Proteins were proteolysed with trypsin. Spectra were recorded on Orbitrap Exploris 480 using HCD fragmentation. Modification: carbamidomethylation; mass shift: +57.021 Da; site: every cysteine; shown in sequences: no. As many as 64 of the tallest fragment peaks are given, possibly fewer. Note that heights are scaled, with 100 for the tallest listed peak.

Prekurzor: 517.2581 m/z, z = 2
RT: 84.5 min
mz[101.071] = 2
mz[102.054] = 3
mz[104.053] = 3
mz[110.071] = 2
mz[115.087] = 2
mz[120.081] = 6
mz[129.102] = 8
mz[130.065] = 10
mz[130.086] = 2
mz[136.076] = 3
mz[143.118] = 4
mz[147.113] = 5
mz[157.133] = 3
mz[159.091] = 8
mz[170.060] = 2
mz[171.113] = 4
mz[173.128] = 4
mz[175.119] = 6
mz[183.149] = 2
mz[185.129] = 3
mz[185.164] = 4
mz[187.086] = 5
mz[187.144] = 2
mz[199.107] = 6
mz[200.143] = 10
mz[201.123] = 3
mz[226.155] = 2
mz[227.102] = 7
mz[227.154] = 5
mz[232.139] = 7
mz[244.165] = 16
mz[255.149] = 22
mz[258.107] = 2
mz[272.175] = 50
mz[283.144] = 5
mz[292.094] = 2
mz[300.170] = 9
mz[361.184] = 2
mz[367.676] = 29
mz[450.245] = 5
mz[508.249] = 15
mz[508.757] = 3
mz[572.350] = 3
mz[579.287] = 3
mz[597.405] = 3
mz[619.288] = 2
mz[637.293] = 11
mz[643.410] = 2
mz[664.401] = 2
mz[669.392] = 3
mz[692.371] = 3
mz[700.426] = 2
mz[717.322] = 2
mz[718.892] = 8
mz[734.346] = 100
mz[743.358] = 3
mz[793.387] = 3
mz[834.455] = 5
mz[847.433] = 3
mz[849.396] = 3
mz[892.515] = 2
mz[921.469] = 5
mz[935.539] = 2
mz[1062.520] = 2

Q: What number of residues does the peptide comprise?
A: 8 residues in total.

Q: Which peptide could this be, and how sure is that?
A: WLPEFEGR
Confidence in the match: firm, 99%
Other contenders: none in contention

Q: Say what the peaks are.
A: 102.054 -> imm. E | 120.081 -> imm. F | 159.091 -> imm. W | 175.119 -> y1 | 199.107 -> int PE-CO | 227.102 -> int PE | 232.139 -> y2 | 272.175 -> a2 | 300.170 -> b2 | 361.184 -> y3 | 367.676 -> y6^2+ | 508.249 -> y4 | 619.288 -> y5-H2O | 637.293 -> y5 | 717.322 -> y6-NH3 | 734.346 -> y6 | 847.433 -> y7

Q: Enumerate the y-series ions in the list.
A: y1, y2, y3, y4, y5, y6 and y7.

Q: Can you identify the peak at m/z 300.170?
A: That peak, m/z 300.170, is b2: the first 2 residues (WL), charge 1+.

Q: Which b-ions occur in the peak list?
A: b2.

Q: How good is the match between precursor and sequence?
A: From the calculated m/z, 517.2587, an error of -1.2 ppm follows.